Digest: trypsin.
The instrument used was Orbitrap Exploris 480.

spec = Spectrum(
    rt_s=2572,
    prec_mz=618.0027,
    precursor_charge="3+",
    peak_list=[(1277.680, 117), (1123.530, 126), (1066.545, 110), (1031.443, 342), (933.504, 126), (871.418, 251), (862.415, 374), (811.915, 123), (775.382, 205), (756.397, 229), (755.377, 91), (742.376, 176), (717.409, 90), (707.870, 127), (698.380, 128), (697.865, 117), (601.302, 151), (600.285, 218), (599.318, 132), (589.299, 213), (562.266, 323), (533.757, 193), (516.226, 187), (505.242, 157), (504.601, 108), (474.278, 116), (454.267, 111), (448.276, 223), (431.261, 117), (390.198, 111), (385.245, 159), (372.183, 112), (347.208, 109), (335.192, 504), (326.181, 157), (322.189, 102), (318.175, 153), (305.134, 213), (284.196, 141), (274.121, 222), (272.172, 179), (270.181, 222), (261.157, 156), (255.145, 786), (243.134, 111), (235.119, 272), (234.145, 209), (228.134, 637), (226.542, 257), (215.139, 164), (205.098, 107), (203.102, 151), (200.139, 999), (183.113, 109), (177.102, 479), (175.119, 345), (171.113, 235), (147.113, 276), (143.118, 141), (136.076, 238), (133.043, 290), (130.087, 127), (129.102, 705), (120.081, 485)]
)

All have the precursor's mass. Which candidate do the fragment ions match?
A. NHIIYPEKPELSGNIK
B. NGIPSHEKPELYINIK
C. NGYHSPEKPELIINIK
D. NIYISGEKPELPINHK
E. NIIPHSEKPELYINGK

E, which is NIIPHSEKPELYINGK. Matched ions (b and y): 2 for A, 1 for B, 1 for C, 3 for D and 8 for E.

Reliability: 0.99
Fragment annotation:
a2	200.139
y1-H2O	129.102
b2	228.134
y1	147.113
imm. Y	136.076
y13 2+	756.397
y3	318.175
y1-NH3	130.087
y12 2+	707.870
y8	933.504
y11	1277.680
y4	431.261
y13 3+	504.601